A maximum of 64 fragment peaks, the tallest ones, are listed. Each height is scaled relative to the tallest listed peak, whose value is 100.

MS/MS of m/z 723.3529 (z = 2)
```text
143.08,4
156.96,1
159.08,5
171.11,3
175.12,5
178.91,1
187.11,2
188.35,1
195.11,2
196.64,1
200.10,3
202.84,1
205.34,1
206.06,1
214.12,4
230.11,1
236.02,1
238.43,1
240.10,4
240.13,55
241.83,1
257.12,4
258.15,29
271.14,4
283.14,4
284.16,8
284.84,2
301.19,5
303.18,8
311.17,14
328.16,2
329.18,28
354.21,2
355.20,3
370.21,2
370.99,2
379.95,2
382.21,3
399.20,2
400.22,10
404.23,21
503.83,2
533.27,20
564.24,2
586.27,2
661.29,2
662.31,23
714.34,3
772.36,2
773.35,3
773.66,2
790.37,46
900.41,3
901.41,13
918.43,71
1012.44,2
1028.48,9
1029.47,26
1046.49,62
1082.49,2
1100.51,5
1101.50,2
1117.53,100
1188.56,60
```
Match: ASVAAQQQEETQR
Conf.: near certain
Modifications: none; Elemental formula: C57H96N20O24; Theoretical neutral mass: 1444.6906 Da; Mass error: +0.4 ppm; Species: Mus musculus; Neutral mass: 1444.691 Da; Order not fixed by the main ion series: A1-S2
Peak labels: y_9 at 1117.53 | y_7 at 918.43 | y_8 at 1046.49 | y_10 at 1188.56 | b_3-H2O at 240.13 | y_6 at 790.37 | b_3 at 258.15 | b_4 at 329.18 | y_8-NH3 at 1029.47 | y_5 at 662.31 | y_3 at 404.23 | y_4 at 533.27 | b_4-H2O at 311.17 | y_7-NH3 at 901.41 | b_5 at 400.22 | y_8-H2O at 1028.48 | y_2 at 303.18 | y_1 at 175.12 | b_2 at 159.08 | a_4 at 301.19 | internal QQ at 257.12 | internal AA at 143.08 | internal AAQ at 271.14 | y_7-H2O at 900.41 | b_5-H2O at 382.21 | internal AQ at 200.10 | internal VA at 171.11 | precursor-H2O(2+) at 714.34 | internal SV at 187.11 | y_10-NH3(2+) at 586.27 | y_6-H2O at 772.36 | internal AQQ at 328.16 | internal VAAQ at 370.21 | internal AAQQ at 399.20 | internal TQ at 230.11

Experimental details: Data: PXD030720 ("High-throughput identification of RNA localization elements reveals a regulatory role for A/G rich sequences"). Taxonomy: Mus musculus. Recorded for this sample: material: RNA pull-down eluate from differentiated neuronal cell lysate; extract: desthiobiotinylated RNA affinity purification. Proteins were cut into peptides with trypsin. Instrument used: Q Exactive HF. Where isotope peaks gave a fragment's charge, it was converted to its singly charged m/z.